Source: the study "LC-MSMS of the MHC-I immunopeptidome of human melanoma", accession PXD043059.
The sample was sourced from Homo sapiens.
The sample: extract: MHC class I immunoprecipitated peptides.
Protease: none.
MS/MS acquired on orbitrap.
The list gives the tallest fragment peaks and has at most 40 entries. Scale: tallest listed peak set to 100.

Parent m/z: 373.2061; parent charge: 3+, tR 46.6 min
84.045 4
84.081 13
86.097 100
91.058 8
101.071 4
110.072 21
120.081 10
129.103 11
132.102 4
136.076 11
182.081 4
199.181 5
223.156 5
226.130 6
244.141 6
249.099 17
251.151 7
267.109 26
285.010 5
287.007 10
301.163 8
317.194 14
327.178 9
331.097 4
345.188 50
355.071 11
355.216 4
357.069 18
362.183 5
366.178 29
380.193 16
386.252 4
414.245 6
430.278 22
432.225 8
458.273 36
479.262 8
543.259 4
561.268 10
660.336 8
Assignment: RSTLVEHIY
Confidence: almost certain
Elemental formula: C50H80N14O15
Theoretical neutral mass: 1116.5928 Da
Mass error: +3.3 ppm
Bonds covered: 6 of 8
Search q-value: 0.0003
Measured neutral mass: 1116.596 Da
Residues whose order the peaks leave open: R1-S2, H7-I8
Fragment ions:
  182.08 y1 +Y
  432.23 y3 +HI
  561.27 y4 +E
  660.34 y5 +V
  244.14 b2 +RS
  345.19 b3 +T
  458.27 b4 +L
  543.26 y4-H2O
  226.13 b2-H2O
  327.18 b3-H2O
  317.19 a3
  430.28 a4
  223.16 int HI-CO
  249.10 int EH-H2O
  251.15 int HI
  267.11 int EH
  362.18 int EHI-H2O
  366.18 int VEH
  380.19 int EHI
  479.26 int LVEH
  84.05 imm(E-H2O)
  86.10 imm(L/I)
  110.07 imm(H)
  136.08 imm(Y)